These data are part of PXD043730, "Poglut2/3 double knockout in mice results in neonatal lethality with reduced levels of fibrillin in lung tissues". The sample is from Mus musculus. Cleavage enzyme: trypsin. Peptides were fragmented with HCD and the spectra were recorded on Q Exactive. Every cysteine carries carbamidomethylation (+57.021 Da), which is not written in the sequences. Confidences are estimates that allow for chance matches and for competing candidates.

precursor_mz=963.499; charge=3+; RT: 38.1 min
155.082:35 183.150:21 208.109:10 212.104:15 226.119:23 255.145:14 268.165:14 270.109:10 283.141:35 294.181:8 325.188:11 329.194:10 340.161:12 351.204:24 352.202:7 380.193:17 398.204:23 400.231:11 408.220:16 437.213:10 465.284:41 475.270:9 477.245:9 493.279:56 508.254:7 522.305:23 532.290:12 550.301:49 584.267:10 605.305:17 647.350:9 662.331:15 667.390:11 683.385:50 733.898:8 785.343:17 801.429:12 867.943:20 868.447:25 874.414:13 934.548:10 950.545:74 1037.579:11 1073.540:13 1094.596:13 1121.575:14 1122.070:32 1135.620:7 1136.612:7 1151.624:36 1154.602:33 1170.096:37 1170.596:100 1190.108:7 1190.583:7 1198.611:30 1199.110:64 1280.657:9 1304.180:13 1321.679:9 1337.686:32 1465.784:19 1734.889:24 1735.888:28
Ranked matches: {"GPAGPIGPPGPAGQPGDKGEGGSPGLP(ox)GIAGPR": "70%", "anything else": "30%"}
Measured neutral mass: 2887.475 Da
Matched peaks:
| m/z | ion |
|---|---|
| 1170.596 | y(26)++ isotope |
| 950.545 | y(10) |
| 1199.110 | y(27)++ isotope |
| 493.279 | b(6) |
| 683.385 | y(7) |
| 550.301 | b(7) |
| 465.284 | a(6) |
| 1170.096 | y(26)++ |
| 1151.624 | y(13) |
| 155.082 | b(2) |
| 283.141 | b(4) |
| 1154.602 | b(14) |
| 1122.070 | y(25)++ isotope |
| 1337.686 | y(15) |
| 1198.611 | y(27)++ |
| 1735.888 | y(19) isotope |
| 868.447 | y(19)++ isotope |
| 1734.889 | y(19) |
| 226.119 | b(3) |
| 398.204 | int(PGDK) |
| 522.305 | a(7) |
| 867.943 | y(19)++ |
| 1465.784 | y(16) |
| 380.193 | b(5) |
| 1121.575 | y(25)++ |
| 255.145 | y(2)-NH3 |
| 268.165 | int(GPI) |
| 1094.596 | y(12) |
| 340.161 | int(GQPG) |
| 532.290 | b(7)-H2O |
| 801.429 | b(10) |
| 325.188 | int(GPIG) |
| 400.231 | y(4) |
| 1037.579 | y(11) |
| 208.109 | b(3)-H2O |
| 329.194 | y(3) |
| 270.109 | int(PGD) |
| 584.267 | int(PGDKGE) |
| 1280.657 | y(14) |
| 647.350 | b(8) |
| 475.270 | b(6)-H2O |
| 477.245 | int(PPGPAG) |
| 508.254 | int(PGPAGQ) |
| 352.202 | a(5) |